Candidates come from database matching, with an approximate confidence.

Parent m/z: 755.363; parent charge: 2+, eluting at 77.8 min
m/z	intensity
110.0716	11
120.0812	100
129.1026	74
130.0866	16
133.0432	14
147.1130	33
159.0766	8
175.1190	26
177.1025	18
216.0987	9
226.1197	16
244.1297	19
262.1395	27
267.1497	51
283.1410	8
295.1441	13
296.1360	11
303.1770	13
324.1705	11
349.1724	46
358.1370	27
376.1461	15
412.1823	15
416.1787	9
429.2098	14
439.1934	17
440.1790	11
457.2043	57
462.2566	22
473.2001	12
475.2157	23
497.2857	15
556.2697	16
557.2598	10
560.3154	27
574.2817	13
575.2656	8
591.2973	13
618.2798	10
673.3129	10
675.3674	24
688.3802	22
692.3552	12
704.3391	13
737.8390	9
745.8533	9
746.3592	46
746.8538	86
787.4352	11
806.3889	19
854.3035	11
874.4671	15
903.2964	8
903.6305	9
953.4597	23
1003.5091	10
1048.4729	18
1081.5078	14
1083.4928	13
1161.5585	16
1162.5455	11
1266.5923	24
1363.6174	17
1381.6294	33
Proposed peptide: KDGQQFSQELSDK
Est. probability: 99%
Could also be: n/a
Modifications: none; Matched intensity: 55%; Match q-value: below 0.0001; Measured neutral mass: 1508.711 Da; Residues whose order the peaks leave open: G3-Q4, S7-Q8
Assigned peaks:
110.0716	11	none
120.0812	100	F immonium
129.1026	74	y1-H2O
130.0866	16	y1-NH3
133.0432	14	none
147.1130	33	y1
159.0766	8	none
175.1190	26	none
177.1025	18	none
216.0987	9	SQ internal
226.1197	16	b2-H2O
244.1297	19	b2
262.1395	27	y2
267.1497	51	none
283.1410	8	b3-H2O
295.1441	13	none
296.1360	11	none
303.1770	13	none
324.1705	11	none
349.1724	46	y3
358.1370	27	none
376.1461	15	none
412.1823	15	b4-NH3
416.1787	9	none
429.2098	14	b4
439.1934	17	none
440.1790	11	none
457.2043	57	none
462.2566	22	y4
473.2001	12	none
475.2157	23	none
497.2857	15	none
556.2697	16	none
557.2598	10	none
560.3154	27	none
574.2817	13	none
575.2656	8	none
591.2973	13	y5
618.2798	10	none
673.3129	10	b12-H2O^2
675.3674	24	none
688.3802	22	none
692.3552	12	none
704.3391	13	b6
737.8390	9	none
745.8533	9	none
746.3592	46	parent-H2O^2
746.8538	86	parent-NH3^2
787.4352	11	none
806.3889	19	y7
854.3035	11	none
874.4671	15	none
903.2964	8	none
903.6305	9	none
953.4597	23	y8
1003.5091	10	none
1048.4729	18	b9
1081.5078	14	y9
1083.4928	13	none
1161.5585	16	b10
1162.5455	11	none
1266.5923	24	y11
1363.6174	17	b12
1381.6294	33	y12

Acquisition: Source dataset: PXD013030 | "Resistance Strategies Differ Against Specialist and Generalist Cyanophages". Experimental condition: organism: Synechococcus; treatment: cyanophage infection. Proteins were subjected to digestion with trypsin. Spectra from Q Exactive, fragmentation method HCD.